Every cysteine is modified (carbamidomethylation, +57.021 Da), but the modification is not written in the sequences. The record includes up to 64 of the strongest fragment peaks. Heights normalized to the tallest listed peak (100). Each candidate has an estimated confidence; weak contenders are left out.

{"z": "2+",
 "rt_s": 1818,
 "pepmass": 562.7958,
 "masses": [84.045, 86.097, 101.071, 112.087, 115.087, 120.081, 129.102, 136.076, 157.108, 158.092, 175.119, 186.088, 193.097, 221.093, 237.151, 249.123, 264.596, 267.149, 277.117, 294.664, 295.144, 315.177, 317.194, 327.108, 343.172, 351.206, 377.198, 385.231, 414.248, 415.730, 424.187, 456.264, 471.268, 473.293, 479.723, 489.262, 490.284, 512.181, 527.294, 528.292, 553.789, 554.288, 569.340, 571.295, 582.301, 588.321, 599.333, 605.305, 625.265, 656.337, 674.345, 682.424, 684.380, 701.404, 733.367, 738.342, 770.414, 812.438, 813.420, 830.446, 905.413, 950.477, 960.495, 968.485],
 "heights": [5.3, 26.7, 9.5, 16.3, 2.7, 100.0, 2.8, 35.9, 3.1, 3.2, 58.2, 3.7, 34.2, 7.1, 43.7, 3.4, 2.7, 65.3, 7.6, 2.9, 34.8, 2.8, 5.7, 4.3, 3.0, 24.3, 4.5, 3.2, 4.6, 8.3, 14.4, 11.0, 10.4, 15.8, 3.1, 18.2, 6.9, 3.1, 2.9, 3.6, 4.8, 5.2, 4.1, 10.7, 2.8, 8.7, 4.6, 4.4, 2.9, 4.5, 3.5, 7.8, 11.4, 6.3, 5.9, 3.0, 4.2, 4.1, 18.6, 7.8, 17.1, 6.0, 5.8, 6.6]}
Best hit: FFELDAARR, 99%
Mods: none
Matched intensity: 71%
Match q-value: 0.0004
Protein: Soluble lytic murein transglycosylase SdpA (sdpA, A0A0H3C7P1)
Organism: Caulobacter vibrioides
Cleavage: one end was not made by the enzyme
Assigned peaks:
m/z 84.045: imm E-H2O
m/z 86.097: imm L/I
m/z 112.087: imm R-NH3
m/z 120.081: imm F
m/z 157.108: y1-H2O
m/z 158.092: y1-NH3
m/z 175.119: y1
m/z 237.151: y4++
m/z 249.123: internal-FE-CO
m/z 267.149: a2
m/z 277.117: internal-FE
m/z 294.664: y5++
m/z 295.144: b2
m/z 351.206: y6++
m/z 385.231: y3-NH3
m/z 415.730: y7++
m/z 424.187: b3
m/z 456.264: y4-NH3
m/z 473.293: y4
m/z 489.262: y8++
m/z 553.789: precursor-H2O++
m/z 554.288: precursor-NH3++
m/z 571.295: y5-NH3
m/z 588.321: y5
m/z 684.380: y6-NH3
m/z 701.404: y6
m/z 812.438: y7-H2O
m/z 813.420: y7-NH3
m/z 830.446: y7
m/z 950.477: b8
m/z 960.495: y8-NH3

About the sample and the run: Species sampled: Caulobacter vibrioides. Experimental condition: strain: NA1000 derivative; material: cells; extract: anti-FLAG co-immunoprecipitation after formaldehyde crosslinking. Proteins were subjected to digestion with trypsin. The spectra come from Q Exactive Plus, and fragmentation was by HCD.